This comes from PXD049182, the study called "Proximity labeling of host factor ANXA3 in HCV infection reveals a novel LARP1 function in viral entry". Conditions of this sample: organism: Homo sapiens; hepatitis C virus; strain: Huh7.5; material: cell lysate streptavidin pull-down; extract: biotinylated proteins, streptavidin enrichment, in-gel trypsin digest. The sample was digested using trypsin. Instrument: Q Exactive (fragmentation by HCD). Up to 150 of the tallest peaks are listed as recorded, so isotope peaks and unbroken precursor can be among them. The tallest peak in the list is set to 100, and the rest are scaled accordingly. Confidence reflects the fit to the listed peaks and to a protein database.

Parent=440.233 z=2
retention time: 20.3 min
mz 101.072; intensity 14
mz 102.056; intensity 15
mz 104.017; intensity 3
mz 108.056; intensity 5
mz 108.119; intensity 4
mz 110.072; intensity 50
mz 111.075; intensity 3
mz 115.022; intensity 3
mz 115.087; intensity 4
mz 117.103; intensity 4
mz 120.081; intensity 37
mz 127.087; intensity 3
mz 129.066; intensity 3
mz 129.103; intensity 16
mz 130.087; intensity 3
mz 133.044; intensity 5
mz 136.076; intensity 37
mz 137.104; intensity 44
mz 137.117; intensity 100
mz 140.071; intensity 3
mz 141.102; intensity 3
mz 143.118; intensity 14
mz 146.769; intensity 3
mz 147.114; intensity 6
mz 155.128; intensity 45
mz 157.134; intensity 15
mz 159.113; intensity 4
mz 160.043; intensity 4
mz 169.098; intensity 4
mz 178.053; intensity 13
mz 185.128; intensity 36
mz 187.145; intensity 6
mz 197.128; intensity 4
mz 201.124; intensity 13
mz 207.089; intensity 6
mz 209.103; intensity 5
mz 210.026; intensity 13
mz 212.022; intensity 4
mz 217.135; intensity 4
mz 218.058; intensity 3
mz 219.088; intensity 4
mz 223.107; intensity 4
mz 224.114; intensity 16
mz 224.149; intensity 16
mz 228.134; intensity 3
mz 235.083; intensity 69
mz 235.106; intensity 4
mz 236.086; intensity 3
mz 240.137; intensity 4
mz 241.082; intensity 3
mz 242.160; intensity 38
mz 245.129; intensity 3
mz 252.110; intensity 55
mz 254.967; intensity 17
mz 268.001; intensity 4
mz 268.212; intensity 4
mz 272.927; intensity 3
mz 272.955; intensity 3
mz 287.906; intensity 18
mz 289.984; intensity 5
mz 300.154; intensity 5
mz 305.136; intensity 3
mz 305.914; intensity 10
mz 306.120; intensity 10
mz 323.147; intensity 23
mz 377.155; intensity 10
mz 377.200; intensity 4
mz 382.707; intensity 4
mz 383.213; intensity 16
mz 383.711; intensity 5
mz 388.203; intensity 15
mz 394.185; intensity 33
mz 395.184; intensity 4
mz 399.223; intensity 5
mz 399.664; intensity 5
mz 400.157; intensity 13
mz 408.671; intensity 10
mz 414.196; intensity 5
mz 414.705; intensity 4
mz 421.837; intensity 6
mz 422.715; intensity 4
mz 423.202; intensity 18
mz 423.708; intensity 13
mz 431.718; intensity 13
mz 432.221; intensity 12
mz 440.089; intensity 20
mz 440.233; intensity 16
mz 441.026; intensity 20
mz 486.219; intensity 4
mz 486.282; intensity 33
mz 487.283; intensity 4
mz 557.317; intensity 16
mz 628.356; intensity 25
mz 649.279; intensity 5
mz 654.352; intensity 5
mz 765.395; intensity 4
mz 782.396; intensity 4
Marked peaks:
ion	m/z
y1 +K(+8.01)	155.128
y2 +S	242.160
y4 +PF	486.282
y5 +A	557.317
y6 +A	628.356
y7++ +H	383.213
b2 +NH	252.110
b3 +A	323.147
b4 +A	394.185
y1-H2O	137.117
y2-H2O	224.149
b2-NH3	235.083
b3-H2O	305.136
b3-NH3	306.120
b4-NH3	377.155
a2	224.114
parent-NH3++	431.718
parent++	440.233
int. AP-CO	141.102
int. AP	169.098
int. HA	209.103
int. PF-CO	217.135
int. FS	235.106
int. AAP	240.137
int. PF	245.129
immonium H	110.072
immonium F	120.081
immonium H iso1	111.075
b2-NH3 iso1	236.086
y7++ iso1	383.711
parent-NH3++ iso1	432.221
y4 iso1	487.283
Best hit: NHAAPFSK(+8.01)
Estimated probability: 0.99
Chemical formula: C33[13C]6H58N10[15N]2O11
Intensity explained: 55%
Backbone bonds with an ion: 6 of 7
Measured neutral mass: 878.451 Da
Order not fixed by the main ion series: P5-F6